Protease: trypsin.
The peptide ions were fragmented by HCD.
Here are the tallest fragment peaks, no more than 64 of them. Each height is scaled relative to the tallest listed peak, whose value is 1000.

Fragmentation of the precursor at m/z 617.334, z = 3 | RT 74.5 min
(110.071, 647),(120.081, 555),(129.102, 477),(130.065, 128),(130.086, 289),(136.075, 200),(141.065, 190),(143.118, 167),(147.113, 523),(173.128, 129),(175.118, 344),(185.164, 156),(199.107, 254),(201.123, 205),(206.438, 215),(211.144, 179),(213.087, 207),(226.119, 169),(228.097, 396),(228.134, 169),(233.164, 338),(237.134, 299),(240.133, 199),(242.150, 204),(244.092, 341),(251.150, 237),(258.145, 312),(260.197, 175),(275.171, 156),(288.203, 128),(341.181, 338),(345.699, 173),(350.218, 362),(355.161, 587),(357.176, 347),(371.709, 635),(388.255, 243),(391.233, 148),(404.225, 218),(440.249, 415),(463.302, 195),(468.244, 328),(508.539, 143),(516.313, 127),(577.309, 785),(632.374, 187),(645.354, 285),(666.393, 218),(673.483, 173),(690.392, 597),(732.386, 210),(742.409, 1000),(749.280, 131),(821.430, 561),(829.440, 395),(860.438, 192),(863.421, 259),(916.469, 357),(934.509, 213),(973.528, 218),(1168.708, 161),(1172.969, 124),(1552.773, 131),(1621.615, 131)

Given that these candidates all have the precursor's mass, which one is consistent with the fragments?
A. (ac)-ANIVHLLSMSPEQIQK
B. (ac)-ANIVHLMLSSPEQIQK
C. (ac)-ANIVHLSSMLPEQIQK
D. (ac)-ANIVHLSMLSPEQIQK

Pick B, (ac)-ANIVHLMLSSPEQIQK.

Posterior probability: 0.99
Labelled peaks: 110.071 = immonium H, 129.102 = y1-18, 130.086 = y1-17, 147.113 = y1, 173.128 = int. LS-28, 201.123 = int. LS, 228.097 = b2, 228.134 = int. NI, 237.134 = int. VH, 242.150 = int. QI, 251.150 = int. HL, 258.145 = y2-17, 275.171 = y2, 341.181 = b3, 345.699 = b6(2+), 350.218 = int. IVH, 355.161 = int. PEQ, 371.709 = y6(2+), 388.255 = y3, 440.249 = b4, 463.302 = int. IVHL, 468.244 = int. PEQI, 516.313 = y4, 577.309 = b5, 645.354 = y5, 690.392 = b6, 742.409 = y6, 821.430 = b7, 829.440 = y7, 916.469 = y8, 934.509 = b8